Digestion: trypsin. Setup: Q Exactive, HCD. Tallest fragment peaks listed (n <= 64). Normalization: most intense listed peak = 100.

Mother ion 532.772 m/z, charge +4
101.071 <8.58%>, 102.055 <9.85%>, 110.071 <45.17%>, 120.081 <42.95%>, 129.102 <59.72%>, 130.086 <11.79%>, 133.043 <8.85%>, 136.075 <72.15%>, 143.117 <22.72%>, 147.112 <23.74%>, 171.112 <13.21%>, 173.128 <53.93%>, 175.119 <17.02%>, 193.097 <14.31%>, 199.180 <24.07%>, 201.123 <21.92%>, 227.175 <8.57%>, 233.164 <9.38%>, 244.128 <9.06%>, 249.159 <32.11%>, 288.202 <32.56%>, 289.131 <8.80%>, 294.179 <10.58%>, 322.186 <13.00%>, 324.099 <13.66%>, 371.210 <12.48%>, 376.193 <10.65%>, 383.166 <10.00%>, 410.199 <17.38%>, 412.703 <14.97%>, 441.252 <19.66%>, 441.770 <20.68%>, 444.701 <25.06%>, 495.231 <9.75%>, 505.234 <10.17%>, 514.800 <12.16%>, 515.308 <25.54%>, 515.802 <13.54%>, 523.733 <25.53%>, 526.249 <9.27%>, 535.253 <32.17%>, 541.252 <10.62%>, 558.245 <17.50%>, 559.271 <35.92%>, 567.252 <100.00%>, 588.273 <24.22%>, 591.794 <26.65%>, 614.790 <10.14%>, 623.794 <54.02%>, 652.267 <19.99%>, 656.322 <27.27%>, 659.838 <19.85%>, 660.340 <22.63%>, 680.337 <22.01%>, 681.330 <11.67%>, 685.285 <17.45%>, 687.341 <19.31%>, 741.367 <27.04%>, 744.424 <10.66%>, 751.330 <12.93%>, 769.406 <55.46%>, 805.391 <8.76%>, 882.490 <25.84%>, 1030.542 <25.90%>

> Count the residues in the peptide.
20 amino acid residues.

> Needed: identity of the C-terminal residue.
That is arginine (R).

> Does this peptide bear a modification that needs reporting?
Yes, it has oxidation on M15.

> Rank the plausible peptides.
SLDKDPLLLSGTHVM[Oxidation]EGSGR
Probability correct: 99%
Runners-up: -

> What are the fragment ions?
- immonium E, 102.06
- immonium H, 110.07
- a2, 173.13
- y1, 175.12
- LL-28 internal, 199.18
- b2, 201.12
- LL internal, 227.18
- DK internal, 244.13
- y4, 376.19
- SGTH internal, 383.17
- y8-64(2+), 412.70
- y8(2+), 444.70
- y5, 505.23
- y10(2+), 523.73
- y11-64(2+), 535.25
- y11-18(2+), 558.25
- b5, 559.27
- y11(2+), 567.25
- y6-64, 588.27
- y12-64(2+), 591.79
- y12-18(2+), 614.79
- y12(2+), 623.79
- y6, 652.27
- b6, 656.32
- y13(2+), 680.34
- y7-64, 687.34
- b7, 769.41
- b8, 882.49

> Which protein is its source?
Plasma membrane calcium-transporting ATPase 1 (ATP2B1, P20020), residues 253 to 272.

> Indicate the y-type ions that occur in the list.
y1, y4, y5, y6, y8, y10, y11, y12 and y13.